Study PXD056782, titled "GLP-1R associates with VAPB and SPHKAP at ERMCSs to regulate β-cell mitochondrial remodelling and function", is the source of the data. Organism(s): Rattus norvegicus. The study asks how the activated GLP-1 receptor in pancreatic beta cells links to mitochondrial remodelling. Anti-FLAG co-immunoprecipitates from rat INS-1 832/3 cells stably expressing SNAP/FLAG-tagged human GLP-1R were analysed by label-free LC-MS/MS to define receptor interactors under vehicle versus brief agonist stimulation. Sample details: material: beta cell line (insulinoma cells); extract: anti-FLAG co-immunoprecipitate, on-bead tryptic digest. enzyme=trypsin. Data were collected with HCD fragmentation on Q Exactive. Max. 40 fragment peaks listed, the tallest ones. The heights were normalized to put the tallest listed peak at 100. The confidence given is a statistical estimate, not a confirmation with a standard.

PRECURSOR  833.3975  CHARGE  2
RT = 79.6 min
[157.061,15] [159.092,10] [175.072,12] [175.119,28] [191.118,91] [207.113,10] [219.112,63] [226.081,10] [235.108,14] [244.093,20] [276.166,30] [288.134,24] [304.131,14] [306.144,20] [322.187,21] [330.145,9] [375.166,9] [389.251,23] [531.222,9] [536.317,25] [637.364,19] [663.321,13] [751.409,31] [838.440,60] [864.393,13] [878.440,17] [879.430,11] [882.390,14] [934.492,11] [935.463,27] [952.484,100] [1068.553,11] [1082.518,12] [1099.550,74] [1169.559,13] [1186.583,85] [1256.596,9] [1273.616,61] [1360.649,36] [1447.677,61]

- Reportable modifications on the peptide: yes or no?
  None to report.

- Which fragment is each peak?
  m/z 157.061: int(SS-H2O)
m/z 175.072: int(SS)
m/z 175.119: y1
m/z 191.118: a2
m/z 207.113: int(FS-CO)
m/z 219.112: b2
m/z 235.108: int(FS)
m/z 276.166: y2
m/z 288.134: b3-H2O
m/z 306.144: b3
m/z 375.166: b4-H2O
m/z 389.251: y3
m/z 536.317: y4
m/z 637.364: y5
m/z 751.409: y6
m/z 838.440: y7
m/z 935.463: y8-NH3
m/z 952.484: y8
m/z 1082.518: y9-NH3
m/z 1099.550: y9
m/z 1169.559: y10-NH3
m/z 1186.583: y10
m/z 1256.596: y11-NH3
m/z 1273.616: y11
m/z 1360.649: y12
m/z 1447.677: y13

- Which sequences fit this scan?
    AFSSSSFNSNTFLTR [0.99]

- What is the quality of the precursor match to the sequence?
  The m/z calculates to 833.3970, so the error is +0.6 ppm.

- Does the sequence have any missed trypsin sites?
  It has none.

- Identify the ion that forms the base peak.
  m/z 952.484 corresponds to y8, i.e. the last 8 residues (NSNTFLTR), charge 1+.